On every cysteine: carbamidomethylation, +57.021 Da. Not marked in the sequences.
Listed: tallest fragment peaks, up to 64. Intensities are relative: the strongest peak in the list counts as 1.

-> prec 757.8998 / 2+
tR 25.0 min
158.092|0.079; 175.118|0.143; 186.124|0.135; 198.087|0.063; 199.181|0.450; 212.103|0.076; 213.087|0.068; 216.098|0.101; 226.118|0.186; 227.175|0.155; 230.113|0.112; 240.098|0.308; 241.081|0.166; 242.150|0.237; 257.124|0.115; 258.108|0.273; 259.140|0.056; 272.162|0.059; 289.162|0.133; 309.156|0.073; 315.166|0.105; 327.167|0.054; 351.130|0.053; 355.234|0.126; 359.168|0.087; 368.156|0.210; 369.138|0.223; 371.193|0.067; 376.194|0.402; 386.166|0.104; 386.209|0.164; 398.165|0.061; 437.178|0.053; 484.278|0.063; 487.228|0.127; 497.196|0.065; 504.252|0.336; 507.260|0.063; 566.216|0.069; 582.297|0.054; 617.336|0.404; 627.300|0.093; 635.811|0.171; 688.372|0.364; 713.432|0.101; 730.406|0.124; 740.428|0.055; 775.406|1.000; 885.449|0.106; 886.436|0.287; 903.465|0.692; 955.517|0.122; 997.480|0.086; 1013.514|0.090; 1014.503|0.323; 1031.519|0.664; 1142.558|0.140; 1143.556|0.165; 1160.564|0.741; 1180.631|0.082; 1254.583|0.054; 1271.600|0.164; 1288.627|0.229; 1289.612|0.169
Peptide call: LLQEQQSALQSGGR - almost certain, 99%
Mods: none; Molecular formula: C62H107N21O23; Mass error: +0.1 ppm; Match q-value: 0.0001; Source protein: Glycine cleavage system P protein (MMYC01_201293, A0A175WEY8); Protein positions: 566-579
Identified fragments: 158.092 is y1-NH3; 175.118 is y1; 198.087 is int. QS-H2O; 199.181 is a2; 216.098 is int. QS; 227.175 is b2; 230.113 is int. QE-CO; 240.098 is int. QE-H2O; 242.150 is int. LQ; 257.124 is int. QQ; 258.108 is int. QE; 272.162 is int. SAL; 289.162 is y3; 355.234 is b3; 359.168 is y4-NH3; 368.156 is int. QEQ-H2O; 371.193 is int. LQE; 376.194 is y4; 386.166 is int. QEQ; 484.278 is b4; 487.228 is y5-NH3; 504.252 is y5; 507.260 is y10-H2O^2; 617.336 is y6; 635.811 is y12-H2O^2; 688.372 is y7; 775.406 is y8; 885.449 is y9-H2O; 886.436 is y9-NH3; 903.465 is y9; 1013.514 is y10-H2O; 1014.503 is y10-NH3; 1031.519 is y10; 1142.558 is y11-H2O; 1143.556 is y11-H2O 13C; 1160.564 is y11; 1271.600 is y12-NH3; 1288.627 is y12

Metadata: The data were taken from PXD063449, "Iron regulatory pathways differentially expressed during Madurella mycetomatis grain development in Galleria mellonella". The sample was obtained from Madurella mycetomatis. Sample conditions: strain: MM55; material: mycelia; treatment: iron limitation; time: 7 days; medium: iron-deplete yeast nitrogen base with glucose and glutamine, pH 6.5; extract: SDS lysate, FASP tryptic digest. Protein cleavage by trypsin. MS instrument: Q Exactive | fragmentation: HCD.